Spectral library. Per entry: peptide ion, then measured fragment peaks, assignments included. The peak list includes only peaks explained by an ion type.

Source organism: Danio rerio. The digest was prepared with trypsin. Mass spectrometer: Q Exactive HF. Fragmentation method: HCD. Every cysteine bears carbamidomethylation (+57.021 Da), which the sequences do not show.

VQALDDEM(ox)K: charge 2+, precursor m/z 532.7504
<pre>
1) 147.113: 40 = y1+
2) 157.134: 22 = int AL-CO
3) 172.107: 18 = int QA-CO
4) 185.130: 17 = int AL
5) 200.103: 32 = int QA
6) 200.140: 61 = a2+
7) 211.108: 332 = b2-NH3+
8) 228.134: 687 = b2+
9) 230.150: 50 = y2-CH4SO+
10) 245.075: 16 = int DE
11) 276.140: 20 = y2-H2O+
12) 294.148: 163 = y2+
13) 299.171: 230 = b3+
14) 313.186: 14 = int QAL
15) 360.102: 32 = int DDE
16) 383.668: 44 = y6++
17) 405.180: 62 = y3-H2O+
18) 423.189: 85 = y3+
19) 473.191: 20 = int LDDE
20) 474.212: 311 = y8-H2O++
21) 520.208: 17 = y4-H2O+
22) 538.218: 169 = y4+
23) 589.246: 114 = y5-CH4SO+
24) 635.235: 26 = y5-H2O+
25) 653.244: 271 = y5+
26) 702.330: 145 = y6-CH4SO+
27) 748.317: 17 = y6-H2O+
28) 766.331: 252 = y6+
29) 773.367: 818 = y7-CH4SO+
30) 819.354: 47 = y7-H2O+
31) 837.366: 999 = y7+
32) 948.400: 185 = y8-NH3+
33) 965.425: 32 = y8+
</pre>
Posterior probability: 99%